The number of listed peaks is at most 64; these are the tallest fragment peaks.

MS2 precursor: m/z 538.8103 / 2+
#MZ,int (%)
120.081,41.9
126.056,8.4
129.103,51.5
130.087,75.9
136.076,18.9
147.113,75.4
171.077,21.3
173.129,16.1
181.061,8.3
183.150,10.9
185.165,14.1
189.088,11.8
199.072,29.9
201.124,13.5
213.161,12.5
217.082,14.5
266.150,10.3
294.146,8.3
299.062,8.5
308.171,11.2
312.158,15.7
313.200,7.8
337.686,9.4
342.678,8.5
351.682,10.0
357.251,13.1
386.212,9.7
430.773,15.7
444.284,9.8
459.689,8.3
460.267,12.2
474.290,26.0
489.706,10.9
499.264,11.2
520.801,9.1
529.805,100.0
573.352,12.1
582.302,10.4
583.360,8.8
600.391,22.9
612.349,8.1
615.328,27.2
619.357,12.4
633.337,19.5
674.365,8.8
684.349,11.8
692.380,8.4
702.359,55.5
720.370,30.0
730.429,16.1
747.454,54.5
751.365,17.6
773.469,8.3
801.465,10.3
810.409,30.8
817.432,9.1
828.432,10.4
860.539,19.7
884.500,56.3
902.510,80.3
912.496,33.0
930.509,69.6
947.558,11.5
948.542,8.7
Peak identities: 147.113 = y1 +K; 357.251 = y3 +PI; 444.284 = y4 +S; 600.391 = y5 +R; 747.454 = y6 +F; 860.539 = y7 +L; 430.773 = y7++; 474.290 = y8++ +S; 217.082 = b2 +ES; 633.337 = b5 +LFR; 720.370 = b6 +S; 930.509 = b8 +PI; 129.103 = y1-H2O; 130.087 = y1-NH3; 583.360 = y5-NH3; 730.429 = y6-NH3; 199.072 = b2-H2O; 312.158 = b3-H2O; 615.328 = b5-H2O; 308.171 = b5-H2O++; 702.359 = b6-H2O; 351.682 = b6-H2O++; 912.496 = b8-H2O; 189.088 = a2; 692.380 = a6; 902.510 = a8; 529.805 = parent-H2O++; 173.129 = int. SL-CO; 201.124 = int. SL; 120.081 = imm(F)
Sequences that fit:
1) ESLFRSPIK	high, 99%
Modified residues: none | Chemical formula: C49H81N13O14 | Monoisotopic mass: 1075.6026 Da | Error: +3.2 ppm | Bonds covered: 7 of 8 | Source protein: Golgin subfamily A member 4 (GOLGA4, Q13439) | Taxon: Homo sapiens | Precursor neutral mass: 1075.606 Da

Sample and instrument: Sampled organism(s): Homo sapiens. Fragmentation = HCD.